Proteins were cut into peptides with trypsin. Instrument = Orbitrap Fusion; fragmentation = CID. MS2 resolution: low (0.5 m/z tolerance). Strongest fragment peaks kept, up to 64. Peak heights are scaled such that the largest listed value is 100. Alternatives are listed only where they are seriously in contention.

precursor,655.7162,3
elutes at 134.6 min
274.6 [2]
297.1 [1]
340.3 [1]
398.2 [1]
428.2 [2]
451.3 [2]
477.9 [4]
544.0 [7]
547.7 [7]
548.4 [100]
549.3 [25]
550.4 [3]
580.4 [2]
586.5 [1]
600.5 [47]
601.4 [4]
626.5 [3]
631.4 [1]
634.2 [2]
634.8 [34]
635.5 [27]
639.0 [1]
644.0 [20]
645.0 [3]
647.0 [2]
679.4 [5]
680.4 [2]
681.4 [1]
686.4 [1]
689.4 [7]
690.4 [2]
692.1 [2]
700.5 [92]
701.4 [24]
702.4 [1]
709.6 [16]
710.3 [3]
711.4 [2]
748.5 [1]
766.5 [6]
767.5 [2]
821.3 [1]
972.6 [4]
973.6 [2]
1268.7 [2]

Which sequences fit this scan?
1. [TMTpro]-GVDLPSVNLSMPK[TMTpro]: very strong, 99%

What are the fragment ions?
{"y1": 451.3, "b7-H2O++": 477.9, "b8++": 544.0, "y2": 548.4, "y2 iso1": 549.3, "b9++": 600.5, "b10-H2O++": 634.8, "b10++": 644.0, "y3": 679.4, "y3 iso1": 680.4, "b4": 689.4, "b4 iso1": 690.4, "b11-H2O++": 700.5, "b11++": 709.6, "y4": 766.5, "y4 iso1": 767.5, "b7": 972.6, "b7 iso1": 973.6, "b10-H2O": 1268.7}